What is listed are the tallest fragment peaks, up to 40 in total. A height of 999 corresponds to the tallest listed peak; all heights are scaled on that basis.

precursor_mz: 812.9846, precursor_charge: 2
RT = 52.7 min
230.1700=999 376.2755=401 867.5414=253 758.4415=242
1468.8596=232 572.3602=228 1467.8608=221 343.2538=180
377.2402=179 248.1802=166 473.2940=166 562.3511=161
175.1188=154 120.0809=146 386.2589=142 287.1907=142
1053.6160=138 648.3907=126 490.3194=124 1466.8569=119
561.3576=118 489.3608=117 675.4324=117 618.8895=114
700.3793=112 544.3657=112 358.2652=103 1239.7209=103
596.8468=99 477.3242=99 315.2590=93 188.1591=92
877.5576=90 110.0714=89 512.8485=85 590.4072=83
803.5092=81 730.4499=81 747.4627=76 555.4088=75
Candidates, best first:
* [TMT6plex]-GVSVWPVGLVGGLR (confidence 0.90)
Theoretical neutral mass: 1623.9664 Da | Precursor error: -7.2 ppm | Matched intensity: 46% | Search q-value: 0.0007 | Precursor neutral mass: 1623.955 Da | Residues the ladder does not order: P6-L13
Labelled peaks: y1 175.12 | whole tag 230.17 | b1 287.19 | a2 358.27 | y8-NH3(2+) 377.24 | b2 386.26 | b3 473.29 | a4 544.37 | b4 572.36 | b5 758.44 | y9 867.54 | y10 1053.62 | y12 1239.72

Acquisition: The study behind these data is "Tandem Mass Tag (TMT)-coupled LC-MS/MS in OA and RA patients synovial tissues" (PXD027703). The biological material was derived from Homo sapiens. Sample details: run type: fraction series; material: synovial tissue; mixed groups: rheumatoid arthritis pools and osteoarthritis pools; extract: high pH reversed-phase peptide fraction. Digest: trypsin. Setup: Q Exactive, HCD.